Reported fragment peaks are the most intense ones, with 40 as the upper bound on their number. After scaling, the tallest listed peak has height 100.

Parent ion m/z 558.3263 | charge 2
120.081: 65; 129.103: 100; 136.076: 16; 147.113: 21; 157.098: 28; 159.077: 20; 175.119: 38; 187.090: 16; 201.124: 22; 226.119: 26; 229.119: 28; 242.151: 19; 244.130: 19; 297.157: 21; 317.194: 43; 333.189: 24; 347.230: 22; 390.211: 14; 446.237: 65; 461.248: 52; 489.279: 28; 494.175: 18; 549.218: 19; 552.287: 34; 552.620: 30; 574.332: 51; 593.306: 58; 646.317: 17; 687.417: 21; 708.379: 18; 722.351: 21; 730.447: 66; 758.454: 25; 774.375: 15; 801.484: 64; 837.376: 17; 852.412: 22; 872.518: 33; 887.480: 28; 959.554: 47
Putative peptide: GVSAAGQVVSLK
P(correct): 99%
Elemental formula: C48H86N14O16; Calculated mass: 1114.6346 Da; Matched intensity: 35%; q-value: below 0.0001; Protein's organism: Cricetulus griseus; Measured neutral mass: 1114.638 Da
Ions assigned:
- 147.113: y(1)
- 347.230: y(3)
- 730.447: y(7)
- 801.484: y(8)
- 872.518: y(9)
- 959.554: y(10)
- 157.098: b(2)
- 244.130: b(3)
- 226.119: b(3)-H2O
- 297.157: b(4)-H2O
- 129.103: a(2)
Likely interfering peptide: DKFQETSDEFEAAR/3 at m/z 558.25, with y(1) 175.119, y(3) 317.194, y(4) 446.237, y(5) 593.306, y(6) 722.351, y(7) 837.376

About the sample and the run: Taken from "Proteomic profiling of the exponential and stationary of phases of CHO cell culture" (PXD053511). Organism of origin: Cricetulus griseus. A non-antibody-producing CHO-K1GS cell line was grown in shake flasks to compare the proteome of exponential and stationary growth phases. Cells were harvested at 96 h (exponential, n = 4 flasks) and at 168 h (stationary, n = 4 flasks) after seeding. Cells treated briefly with cycloheximide, pelleted, RIPA lysis with sonication, semi-automated SP3 tryptic digestion; nano-LC C18 (50 cm PepMap) 140 min gradient, Orbitrap Eclipse positive-mode DDA with HCD, Orbitrap MS2. Conditions of this sample: strain: CHO-K1GS (non-antibody producing); material: cell pellet; medium: CD FortiCHO with 4 mM L-glutamine; treatment: cycloheximide before harvest; dose: 100 µg/ml for 5 min; time: 96 h (exponential phase). The protease here was trypsin. Peptides were fragmented with HCD and the spectra were recorded on Orbitrap Eclipse.